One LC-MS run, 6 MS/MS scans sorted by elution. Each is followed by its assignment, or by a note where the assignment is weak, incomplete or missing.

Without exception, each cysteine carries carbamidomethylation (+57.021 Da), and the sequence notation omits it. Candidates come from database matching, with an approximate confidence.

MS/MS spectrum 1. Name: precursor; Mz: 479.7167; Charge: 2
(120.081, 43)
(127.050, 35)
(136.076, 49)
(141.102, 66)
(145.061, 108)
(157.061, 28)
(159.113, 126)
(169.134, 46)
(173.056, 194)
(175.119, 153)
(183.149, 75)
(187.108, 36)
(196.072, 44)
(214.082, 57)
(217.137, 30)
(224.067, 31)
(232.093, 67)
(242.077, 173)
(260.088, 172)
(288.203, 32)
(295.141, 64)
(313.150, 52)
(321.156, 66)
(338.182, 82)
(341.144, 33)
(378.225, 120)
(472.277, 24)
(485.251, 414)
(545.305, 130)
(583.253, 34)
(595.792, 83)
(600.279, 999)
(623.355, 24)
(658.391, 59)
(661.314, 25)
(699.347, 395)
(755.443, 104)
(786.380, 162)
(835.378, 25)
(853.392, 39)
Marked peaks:
175.12,y_1
338.18,y_2
485.25,y_3
600.28,y_4
699.35,y_5
786.38,y_6
173.06,b_2
260.09,b_3
321.16,y_2-NH3
583.25,y_4-NH3
242.08,b_3-H2O
341.14,b_4-H2O
145.06,a_2
232.09,a_3
159.11,int. SV-CO
187.11,int. SV
120.08,imm. F
136.08,imm. Y
Ranked matches:
  DGSVDFYR [near certain, 99%]

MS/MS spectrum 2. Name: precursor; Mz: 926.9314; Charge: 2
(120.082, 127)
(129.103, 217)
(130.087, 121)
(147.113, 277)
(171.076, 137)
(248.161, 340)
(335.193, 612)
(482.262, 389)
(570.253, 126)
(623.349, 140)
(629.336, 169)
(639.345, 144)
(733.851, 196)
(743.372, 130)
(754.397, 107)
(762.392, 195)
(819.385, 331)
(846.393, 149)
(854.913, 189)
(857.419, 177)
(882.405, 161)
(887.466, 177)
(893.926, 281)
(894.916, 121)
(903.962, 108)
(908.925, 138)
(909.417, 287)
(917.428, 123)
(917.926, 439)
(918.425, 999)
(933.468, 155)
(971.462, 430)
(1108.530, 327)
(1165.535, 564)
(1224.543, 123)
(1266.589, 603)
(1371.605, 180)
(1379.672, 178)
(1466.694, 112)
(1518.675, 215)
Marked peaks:
147.11,y_1
248.16,y_2
335.19,y_3
482.26,y_4
629.34,y_5
743.37,y_6
857.42,y_7
971.46,y_8
1108.53,y_9
1165.54,y_10
1266.59,y_11
1379.67,y_12
1466.69,y_13
733.85,y_13++
819.39,y_15++
854.91,y_16++
882.41,b_10
1224.54,b_13
1371.61,b_14
1518.68,b_15
129.10,y_1-H2O
130.09,y_1-NH3
846.39,y_16-NH3++
570.25,b_7-NH3
917.93,precursor-H2O++
918.43,precursor-NH3++
120.08,imm. F
Ranked matches:
  GSAGNSLTGHNNNFFSTK [near certain, 99%]

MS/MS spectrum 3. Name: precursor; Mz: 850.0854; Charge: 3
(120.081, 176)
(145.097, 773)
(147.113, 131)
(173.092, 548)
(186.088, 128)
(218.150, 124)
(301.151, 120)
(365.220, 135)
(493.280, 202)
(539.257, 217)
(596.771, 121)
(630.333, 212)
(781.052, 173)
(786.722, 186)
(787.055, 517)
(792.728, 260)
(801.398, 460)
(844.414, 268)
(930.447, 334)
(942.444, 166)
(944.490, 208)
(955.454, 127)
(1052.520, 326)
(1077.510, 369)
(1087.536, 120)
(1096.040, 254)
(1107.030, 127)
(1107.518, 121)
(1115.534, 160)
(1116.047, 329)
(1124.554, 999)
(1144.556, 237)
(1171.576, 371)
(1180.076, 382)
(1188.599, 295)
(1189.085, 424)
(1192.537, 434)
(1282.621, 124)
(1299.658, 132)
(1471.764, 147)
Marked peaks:
147.11,y_1
218.15,y_2
365.22,y_3
493.28,y_4
630.33,y_5
801.40,y_7
1077.51,y_9
539.26,y_9++
1192.54,y_10
596.77,y_10++
944.49,y_16++
1052.52,y_18++
1096.04,y_19++
1124.55,y_20++
1188.60,y_21++
792.73,y_21+++
173.09,b_2
301.15,b_3
1144.56,b_11
1087.54,y_19-NH3++
1115.53,y_20-H2O++
1116.05,y_20-NH3++
1180.08,y_21-NH3++
145.10,a_2
844.41,precursor-NH3+++
186.09,int. QG
120.08,imm. F
Ranked matches:
  TAQGSSELRVDLVDFEGNHQFAK [near certain, 99%]

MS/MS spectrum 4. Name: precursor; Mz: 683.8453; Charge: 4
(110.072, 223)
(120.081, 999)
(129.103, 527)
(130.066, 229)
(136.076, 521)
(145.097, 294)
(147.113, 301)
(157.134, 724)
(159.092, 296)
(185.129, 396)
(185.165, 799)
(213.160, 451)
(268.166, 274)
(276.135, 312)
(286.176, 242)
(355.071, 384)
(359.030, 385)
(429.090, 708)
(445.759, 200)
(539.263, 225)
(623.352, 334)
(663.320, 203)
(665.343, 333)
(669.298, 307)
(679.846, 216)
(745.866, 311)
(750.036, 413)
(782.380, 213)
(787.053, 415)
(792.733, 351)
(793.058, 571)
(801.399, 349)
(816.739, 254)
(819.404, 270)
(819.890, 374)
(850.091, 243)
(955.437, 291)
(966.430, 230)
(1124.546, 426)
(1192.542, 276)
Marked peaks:
147.11,y_1
801.40,y_7
539.26,y_9++
1192.54,y_10
1124.55,y_20++
750.04,y_20+++
792.73,y_21+++
850.09,y_23+++
185.13,b_2
286.18,b_3
129.10,y_1-H2O
268.17,b_3-H2O
157.13,a_2
110.07,imm. H
120.08,imm. F
Ranked matches:
  ALTAQGSSELRVDLVDFEGNHQFAK [very likely, 90%]

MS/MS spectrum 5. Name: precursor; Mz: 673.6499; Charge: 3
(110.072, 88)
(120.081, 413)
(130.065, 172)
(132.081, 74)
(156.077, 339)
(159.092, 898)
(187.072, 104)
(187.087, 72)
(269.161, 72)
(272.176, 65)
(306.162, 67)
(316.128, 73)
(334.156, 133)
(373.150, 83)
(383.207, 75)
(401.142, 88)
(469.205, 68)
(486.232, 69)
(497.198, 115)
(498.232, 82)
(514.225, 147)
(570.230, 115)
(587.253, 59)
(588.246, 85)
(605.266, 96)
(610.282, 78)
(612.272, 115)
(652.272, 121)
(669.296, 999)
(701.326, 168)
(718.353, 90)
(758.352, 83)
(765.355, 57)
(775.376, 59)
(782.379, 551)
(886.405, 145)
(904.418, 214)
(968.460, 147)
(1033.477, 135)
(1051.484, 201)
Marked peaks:
156.08,y_1
269.16,y_2
383.21,y_3
498.23,y_4
612.27,y_5
669.30,y_6
782.38,y_7
968.46,y_8
605.27,b_6
718.35,b_7
775.38,b_8
904.42,b_9
1051.48,b_10
652.27,y_6-NH3
765.36,y_7-NH3
316.13,b_3-NH3
373.15,b_4-NH3
587.25,b_6-H2O
588.25,b_6-NH3
701.33,b_7-NH3
758.35,b_8-NH3
886.41,b_9-H2O
1033.48,b_10-H2O
187.07,int. GE
306.16,int. FW-CO
334.16,int. FW
401.14,int. GNDN
110.07,imm. H
120.08,imm. F
159.09,imm. W
Ranked matches:
  QGFGSQLGEFWLGNDNIH [near certain, 99%]

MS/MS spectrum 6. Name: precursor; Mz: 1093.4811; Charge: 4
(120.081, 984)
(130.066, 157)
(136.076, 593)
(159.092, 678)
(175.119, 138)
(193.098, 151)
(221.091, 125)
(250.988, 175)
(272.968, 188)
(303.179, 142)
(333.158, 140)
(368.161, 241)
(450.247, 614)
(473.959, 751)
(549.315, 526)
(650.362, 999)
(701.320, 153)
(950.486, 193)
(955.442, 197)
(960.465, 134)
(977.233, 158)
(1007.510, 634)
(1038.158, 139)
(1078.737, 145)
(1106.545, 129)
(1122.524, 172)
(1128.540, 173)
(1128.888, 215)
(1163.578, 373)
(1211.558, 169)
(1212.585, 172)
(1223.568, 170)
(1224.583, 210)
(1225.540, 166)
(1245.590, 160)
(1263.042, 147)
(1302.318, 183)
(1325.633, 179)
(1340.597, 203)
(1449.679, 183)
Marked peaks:
175.12,y_1
303.18,y_2
450.25,y_3
549.32,y_4
650.36,y_5
950.49,y_8
1007.51,y_9
1122.52,y_10
1223.57,y_11
333.16,int. GFQ
120.08,imm. F
136.08,imm. Y
159.09,imm. W
Ranked matches:
  (ac)-SGQQDDGVYSVFPTHYPAGFQVYCDMRTDGGGWTVFQR [toss-up, 60%]

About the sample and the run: The specimen is from Homo sapiens. Precursors were fragmented using HCD.